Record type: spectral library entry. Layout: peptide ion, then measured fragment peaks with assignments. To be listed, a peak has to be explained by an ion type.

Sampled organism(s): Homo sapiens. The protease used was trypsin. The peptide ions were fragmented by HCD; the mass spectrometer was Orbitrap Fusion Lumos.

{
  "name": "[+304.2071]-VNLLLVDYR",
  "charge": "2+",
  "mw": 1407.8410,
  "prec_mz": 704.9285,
  "peakList": {"338.182": [100, "y2"], "1071.673": [25, "b7"], "175.119": [21, "y1"], "631.410": [17, "b3"], "744.494": [15, "b4"], "404.283": [10, "b1"], "321.155": [9, "y2-NH3"], "857.578": [9, "b5"], "518.326": [8, "b2"], "1005.573": [7, "y8"], "305.214": [5, "tag ion"], "376.288": [4, "a1"], "136.075": [4, "Imm-Y"], "956.646": [3, "b6"], "158.092": [3, "y1-NH3"], "696.419": [3, "p-NH3^2"], "453.209": [3, "y3"], "603.414": [2, "a3"], "454.302": [2, "int NLLL"], "988.544": [2, "y8-NH3"], "891.531": [2, "y7"], "341.218": [2, "int NLL"], "665.362": [2, "y5"], "778.443": [2, "y6"], "716.498": [2, "a4"]}
}
Reliability: confident, 99%

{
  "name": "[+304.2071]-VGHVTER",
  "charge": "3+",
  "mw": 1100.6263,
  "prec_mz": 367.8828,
  "peakList": {"110.071": [100, "Imm-H"], "461.304": [71, "b2"], "175.119": [40, "y1"], "405.209": [38, "y3"], "504.277": [36, "y4"], "404.283": [26, "b1"], "698.357": [18, "y6"], "305.214": [18, "tag ion"], "376.288": [15, "a1"], "195.087": [15, "int GH"], "203.102": [8, "int TE-CO"], "158.092": [8, "y1-NH3"], "167.093": [8, "int GH-CO"], "294.156": [7, "int GHV"], "388.182": [7, "y3-NH3"], "209.139": [7, "int HV-CO"], "231.097": [7, "int TE"], "304.161": [6, "y2"], "287.135": [6, "y2-NH3"], "570.369": [5, "a3"], "598.363": [5, "b3"], "486.267": [4, "y4-H2O"], "299.685": [4, "b3^2"], "641.336": [4, "y5"], "237.134": [4, "int HV"], "321.172": [4, "y5^2"], "487.251": [3, "y4-NH3"], "183.113": [3, "int VT-H2O"], "112.087": [2, "Imm-R-NH3"], "395.204": [2, "int GHVT"], "201.123": [2, "int VT"]}
}
Reliability: confident, 99%